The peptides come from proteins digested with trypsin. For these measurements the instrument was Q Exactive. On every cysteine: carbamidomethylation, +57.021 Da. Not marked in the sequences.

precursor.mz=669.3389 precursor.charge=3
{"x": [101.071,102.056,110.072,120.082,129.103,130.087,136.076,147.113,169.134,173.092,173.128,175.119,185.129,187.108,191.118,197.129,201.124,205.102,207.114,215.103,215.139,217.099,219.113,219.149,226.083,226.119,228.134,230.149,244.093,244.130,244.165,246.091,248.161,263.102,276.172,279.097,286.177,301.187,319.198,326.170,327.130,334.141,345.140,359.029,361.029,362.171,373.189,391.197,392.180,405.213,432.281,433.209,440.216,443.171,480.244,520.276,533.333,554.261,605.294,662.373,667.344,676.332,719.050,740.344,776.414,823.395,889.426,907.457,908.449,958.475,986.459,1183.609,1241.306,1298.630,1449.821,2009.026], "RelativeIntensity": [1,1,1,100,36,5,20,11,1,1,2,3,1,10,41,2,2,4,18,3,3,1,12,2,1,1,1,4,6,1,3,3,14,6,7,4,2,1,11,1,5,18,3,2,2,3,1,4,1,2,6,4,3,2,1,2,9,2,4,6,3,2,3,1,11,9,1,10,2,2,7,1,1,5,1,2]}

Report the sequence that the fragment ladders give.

The 3+ precursor at m/z 669.3389 corresponds to a neutral mass of 2004.995 Da.

y series from the C-terminal end, starting value H2O + H+ (19.018):
y1 147.113: +128.095 = K
y2 248.161: +101.048 = T
y3 319.198: +71.037 = A
y4 432.281: +113.083 = L/I
y5 533.333: +101.052 = T
y6 662.373: +129.040 = E
y7 776.414: +114.041 = N
y8 907.457: +131.043 = M
y10 1183.609: +276.152 = a gap that could be L/I + Y
y11 1298.630: +115.021 = D
From the last y ion to the whole peptide (MH+): 707.37 = an open gap

b series from the N-terminal end, starting value H+ (1.007):
b2 219.113: +218.106 = a gap that could be A + F
b3 334.141: +115.028 = D
b4 433.209: +99.068 = V
b 823.395: +390.186 = an open gap
b 986.459: +163.064 = Y

Between the cleavages of b 433.209 and y 1298.630, by the precursor mass: 275.17 = a gap that could be F + K
Between the cleavages of b 986.459 and y 907.457, by the precursor mass: 113.09 = L/I

Reading, N- to C-terminus: <gap 218.106>DV<gap 275.17>DYLMNETLATK (unresolved stretches are given as masses). L stands for leucine or isoleucine, which have the same mass.

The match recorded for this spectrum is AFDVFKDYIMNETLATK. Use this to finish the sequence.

AF weighs 218.106, for the gap of 218.106.
FK weighs 275.163, for the gap of 275.17.
Calculated mass 2004.987 Da; observed 2004.995 Da.

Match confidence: very high, 99%
Peak identities: 102.06 immonium E, 120.08 immonium F, 129.10 y1-H2O, 130.09 y1-NH3, 136.08 immonium Y, 147.11 y1, 173.09 internal AT, 185.13 internal LA, 187.11 internal DV-CO, 191.12 a2, 197.13 internal TL-H2O, 215.10 internal DV, 215.14 internal TL, 219.11 b2, 226.08 internal NE-H2O, 230.15 y2-H2O, 244.09 internal NE, 244.13 internal KD, 246.09 internal MN, 248.16 y2, 263.10 internal FD, 276.17 internal FK, 279.10 internal DY, 286.18 internal TLA, 301.19 y3-H2O, 319.20 y3, 327.13 internal NET-H2O, 334.14 b3, 345.14 internal NET, 362.17 internal FDV, 391.20 internal FKD, 392.18 internal DYI, 405.21 a4, 432.28 y4, 433.21 b4, 520.28 internal KDYI, 533.33 y5, 554.26 internal FKDY, 662.37 y6, 776.41 y7, 823.40 b7, 907.46 y8, 986.46 b8, 1183.61 y10, 1298.63 y11